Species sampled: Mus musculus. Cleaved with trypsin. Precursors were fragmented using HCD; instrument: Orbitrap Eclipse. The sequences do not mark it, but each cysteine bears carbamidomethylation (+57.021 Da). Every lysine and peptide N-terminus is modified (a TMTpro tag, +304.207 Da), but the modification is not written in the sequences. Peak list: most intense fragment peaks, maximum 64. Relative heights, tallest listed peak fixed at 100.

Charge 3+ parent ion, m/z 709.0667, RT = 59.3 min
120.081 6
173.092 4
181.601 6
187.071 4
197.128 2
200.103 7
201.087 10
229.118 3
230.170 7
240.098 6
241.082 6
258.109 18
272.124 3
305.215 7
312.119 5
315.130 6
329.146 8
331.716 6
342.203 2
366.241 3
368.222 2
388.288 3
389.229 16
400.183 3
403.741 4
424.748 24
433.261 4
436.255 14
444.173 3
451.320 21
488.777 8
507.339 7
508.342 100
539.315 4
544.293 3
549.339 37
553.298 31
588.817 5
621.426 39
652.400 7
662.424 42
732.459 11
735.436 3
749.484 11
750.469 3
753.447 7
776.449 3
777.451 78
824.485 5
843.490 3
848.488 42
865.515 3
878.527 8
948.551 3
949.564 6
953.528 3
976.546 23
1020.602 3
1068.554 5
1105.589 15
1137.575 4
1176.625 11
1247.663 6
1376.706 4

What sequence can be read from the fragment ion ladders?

Converting the precursor at m/z 709.0667 (3+) to neutral mass gives 2124.178 Da.

y ladder as read from the C-terminus, with water plus a proton (19.018) as the base:
y1 451.320: +432.302 = K(+304.21)
y2 508.342: +57.022 = G
y3 621.426: +113.084 = L/I
y4 749.484: +128.058 = Q
y5 878.527: +129.043 = E
y6 949.564: +71.037 = A
y7 1020.602: +71.038 = A
From: last y ion; to: whole peptide (MH+); difference: 1104.58 = a stretch that the mass alone does not identify

b ladder, read from the N-terminal end, beginning with a proton (1.007):
b1 436.255: +435.248 = M with the terminal +304.21
b2 549.339: +113.084 = L/I
b3 662.424: +113.085 = L/I
b4 777.451: +115.027 = D
b5 848.488: +71.037 = A
b6 976.546: +128.058 = Q
b7 1105.589: +129.043 = E
b8 1176.625: +71.036 = A
b9 1247.663: +71.038 = A
b10 1376.706: +129.043 = E

Peptide match MLIDAQEAAEQLGK; calc. mass 2124.175 Da. Note that the steps do not separate L from I.

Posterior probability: 0.99
Peak labels: int(EA-CO) 173.092 | int(DA) 187.071 | int(AQ) 200.103 | int(EA) 201.087 | int(ID) 229.118 | int(QE-H2O) 240.098 | int(QE) 258.109 | int(EAA) 272.124 | whole tag 305.215 | int(DAQ) 315.130 | int(AQE) 329.146 | int(LID) 342.203 | int(AQEA) 400.183 | b1 436.255 | int(DAQE) 444.173 | y1 451.320 | y2 508.342 | b2 549.339 | y3 621.426 | b3 662.424 | y4-NH3 732.459 | y4 749.484 | b4 777.451 | b5 848.488 | y5 878.527 | a6 948.551 | y6 949.564 | b6 976.546 | y7 1020.602 | b7 1105.589 | b8 1176.625 | b9 1247.663 | b10 1376.706